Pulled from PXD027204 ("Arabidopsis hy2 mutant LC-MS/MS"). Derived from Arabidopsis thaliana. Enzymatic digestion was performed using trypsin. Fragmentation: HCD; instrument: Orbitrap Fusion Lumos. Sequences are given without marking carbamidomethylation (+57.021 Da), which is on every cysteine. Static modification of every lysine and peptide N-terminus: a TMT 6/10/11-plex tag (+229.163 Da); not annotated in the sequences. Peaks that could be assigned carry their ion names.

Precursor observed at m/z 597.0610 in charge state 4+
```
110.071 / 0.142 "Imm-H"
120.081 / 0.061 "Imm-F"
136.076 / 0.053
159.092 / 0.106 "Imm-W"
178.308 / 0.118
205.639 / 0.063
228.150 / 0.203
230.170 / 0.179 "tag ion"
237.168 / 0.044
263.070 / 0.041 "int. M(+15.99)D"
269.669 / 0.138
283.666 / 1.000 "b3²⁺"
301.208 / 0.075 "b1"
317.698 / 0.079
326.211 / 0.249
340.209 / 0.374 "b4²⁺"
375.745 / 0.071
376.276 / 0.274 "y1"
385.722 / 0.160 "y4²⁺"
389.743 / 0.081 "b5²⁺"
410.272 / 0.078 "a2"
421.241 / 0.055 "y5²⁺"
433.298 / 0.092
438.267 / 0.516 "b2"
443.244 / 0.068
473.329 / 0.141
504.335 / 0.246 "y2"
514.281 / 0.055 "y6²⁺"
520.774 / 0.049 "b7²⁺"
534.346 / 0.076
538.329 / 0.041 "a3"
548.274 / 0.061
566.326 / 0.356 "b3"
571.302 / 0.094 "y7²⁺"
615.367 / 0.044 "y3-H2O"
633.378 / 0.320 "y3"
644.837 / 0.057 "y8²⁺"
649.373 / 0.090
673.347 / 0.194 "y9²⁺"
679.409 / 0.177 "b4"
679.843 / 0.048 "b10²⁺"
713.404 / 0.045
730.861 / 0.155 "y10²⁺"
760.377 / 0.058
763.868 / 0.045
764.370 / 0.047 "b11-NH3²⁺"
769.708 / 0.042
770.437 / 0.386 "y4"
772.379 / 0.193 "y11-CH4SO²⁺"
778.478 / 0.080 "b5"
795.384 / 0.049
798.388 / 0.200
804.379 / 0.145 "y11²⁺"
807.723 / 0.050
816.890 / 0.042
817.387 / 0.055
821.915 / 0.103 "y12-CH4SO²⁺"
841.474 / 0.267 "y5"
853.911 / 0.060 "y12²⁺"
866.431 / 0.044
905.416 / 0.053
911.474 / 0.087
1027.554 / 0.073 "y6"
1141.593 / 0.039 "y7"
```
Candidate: AHQLVM(+15.99)DGFNWAHEQK (0.99)
Monoisotopic mass: 2384.2101 Da
Mass error: +2.0 ppm
Share of listed intensity explained: 73%
Backbone bonds with an ion: 15 of 15
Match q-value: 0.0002